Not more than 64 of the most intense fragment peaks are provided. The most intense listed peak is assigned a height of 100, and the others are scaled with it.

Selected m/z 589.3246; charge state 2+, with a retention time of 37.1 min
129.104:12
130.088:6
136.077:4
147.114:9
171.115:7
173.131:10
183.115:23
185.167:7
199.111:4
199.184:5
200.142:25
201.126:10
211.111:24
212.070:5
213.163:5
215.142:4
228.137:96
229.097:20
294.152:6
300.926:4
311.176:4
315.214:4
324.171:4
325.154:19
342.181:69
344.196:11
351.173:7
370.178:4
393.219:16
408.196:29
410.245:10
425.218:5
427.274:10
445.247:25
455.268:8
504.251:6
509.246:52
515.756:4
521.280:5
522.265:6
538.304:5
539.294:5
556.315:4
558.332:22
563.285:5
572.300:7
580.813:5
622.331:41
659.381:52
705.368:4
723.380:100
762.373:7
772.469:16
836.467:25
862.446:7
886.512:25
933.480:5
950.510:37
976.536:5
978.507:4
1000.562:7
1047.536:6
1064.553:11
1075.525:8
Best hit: LNNLTITGGM[+15.9949]K
Conf.: 70%
Next best: LNNITITGGM[+15.9949]K (30%)
Precursor neutral mass: 1176.635 Da
What each peak is, assuming the first: y1-H2O 129.104 | y1-NH3 130.088 | y1 147.114 | a2 200.142 | b2-NH3 211.111 | internal LT 215.142 | b2 228.137 | internal NN 229.097 | y2 294.152 | b3-H2O 324.171 | b3-NH3 325.154 | b3 342.181 | y4-CH4SO 344.196 | y3 351.173 | y4 408.196 | a4 427.274 | y5-CH4SO 445.247 | b4 455.268 | y5 509.246 | b5-H2O 538.304 | b5-NH3 539.294 | b5 556.315 | y6-CH4SO 558.332 | parent-NH3++ 580.813 | y6 622.331 | y7-CH4SO 659.381 | y7-H2O 705.368 | y7 723.380 | y8-CH4SO 772.469 | y8 836.467 | y9-CH4SO 886.512 | y9-NH3 933.480 | y9 950.510 | y10-CH4SO 1000.562 | y10-NH3 1047.536 | y10 1064.553

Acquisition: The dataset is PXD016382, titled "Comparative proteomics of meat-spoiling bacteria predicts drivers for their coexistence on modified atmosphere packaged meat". Sample conditions: material: bacterial cells; medium: meat simulation medium; time: exponential growth phase. Protease: trypsin. Spectra were recorded on Q Exactive HF-X using HCD fragmentation.